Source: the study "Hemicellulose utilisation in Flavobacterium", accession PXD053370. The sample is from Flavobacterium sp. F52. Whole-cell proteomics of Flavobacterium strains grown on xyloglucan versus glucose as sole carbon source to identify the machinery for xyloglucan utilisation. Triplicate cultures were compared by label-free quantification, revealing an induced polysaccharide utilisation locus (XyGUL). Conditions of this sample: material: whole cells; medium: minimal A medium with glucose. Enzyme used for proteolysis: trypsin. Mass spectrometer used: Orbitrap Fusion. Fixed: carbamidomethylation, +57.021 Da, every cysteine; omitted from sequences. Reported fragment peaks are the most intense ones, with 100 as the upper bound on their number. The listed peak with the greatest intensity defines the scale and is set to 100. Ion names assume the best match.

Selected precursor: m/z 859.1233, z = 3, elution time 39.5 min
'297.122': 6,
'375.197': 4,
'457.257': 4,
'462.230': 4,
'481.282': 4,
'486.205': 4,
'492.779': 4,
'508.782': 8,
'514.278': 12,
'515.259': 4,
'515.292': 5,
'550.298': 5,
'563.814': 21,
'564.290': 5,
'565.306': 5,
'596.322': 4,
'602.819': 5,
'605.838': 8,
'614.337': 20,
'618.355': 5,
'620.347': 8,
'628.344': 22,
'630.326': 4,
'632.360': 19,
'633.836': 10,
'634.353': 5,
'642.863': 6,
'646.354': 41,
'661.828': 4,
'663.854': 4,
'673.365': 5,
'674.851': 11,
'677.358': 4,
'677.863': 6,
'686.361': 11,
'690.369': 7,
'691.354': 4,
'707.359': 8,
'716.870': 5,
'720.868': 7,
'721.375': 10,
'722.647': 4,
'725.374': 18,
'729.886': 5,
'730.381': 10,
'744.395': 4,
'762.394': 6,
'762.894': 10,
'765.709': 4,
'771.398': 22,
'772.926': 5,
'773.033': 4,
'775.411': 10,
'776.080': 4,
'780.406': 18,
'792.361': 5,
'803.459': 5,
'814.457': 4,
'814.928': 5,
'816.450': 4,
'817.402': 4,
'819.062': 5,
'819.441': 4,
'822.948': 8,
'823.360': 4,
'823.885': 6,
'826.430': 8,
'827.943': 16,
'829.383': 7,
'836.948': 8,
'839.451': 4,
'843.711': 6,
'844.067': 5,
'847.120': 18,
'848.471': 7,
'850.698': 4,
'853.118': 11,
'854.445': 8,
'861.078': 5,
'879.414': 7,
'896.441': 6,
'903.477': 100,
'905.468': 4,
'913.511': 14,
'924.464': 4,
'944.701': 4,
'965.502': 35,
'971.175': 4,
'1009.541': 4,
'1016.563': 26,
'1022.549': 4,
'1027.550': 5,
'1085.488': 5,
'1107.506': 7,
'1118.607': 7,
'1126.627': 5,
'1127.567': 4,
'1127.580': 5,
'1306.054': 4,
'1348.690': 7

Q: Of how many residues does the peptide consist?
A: Residue count: 26.

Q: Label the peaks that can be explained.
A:
  457.26 b9++
  462.23 b4
  508.78 y10++
  514.28 b10++
  515.26 b5-H2O
  550.30 y11-H2O++
  563.81 b11++
  602.82 y12++
  605.84 b12-NH3++
  614.34 b12++
  618.36 a6
  628.34 b6-H2O
  632.36 y6
  633.84 b13-H2O++
  642.86 b13++
  646.35 b6
  674.85 y14++
  677.36 b14-H2O++
  677.86 b14-NH3++
  686.36 b14++
  716.87 y15-NH3++
  720.87 b15-H2O++
  721.38 b15-NH3++
  725.37 y15++
  729.89 b15++
  771.40 b16-H2O++
  780.41 b16++
  814.46 b8
  827.94 b17-H2O++
  836.95 b17++
  853.12 precursor-H2O+++
  903.48 y9
  913.51 b9
  965.50 y20++
  1009.54 b10-H2O
  1016.56 y10
  1027.55 b10
  1126.63 b11
  1348.69 y14

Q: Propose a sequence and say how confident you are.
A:
* EKGFALPAVNVTGSSTIN[Deamidated]GVLETAAK (prob. 0.95)

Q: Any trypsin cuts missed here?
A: The number of missed sites is 1: after K2.

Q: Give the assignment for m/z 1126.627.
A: The peak at m/z 1126.627 is b11: the first 11 residues (EKGFALPAVNV), charge 1+.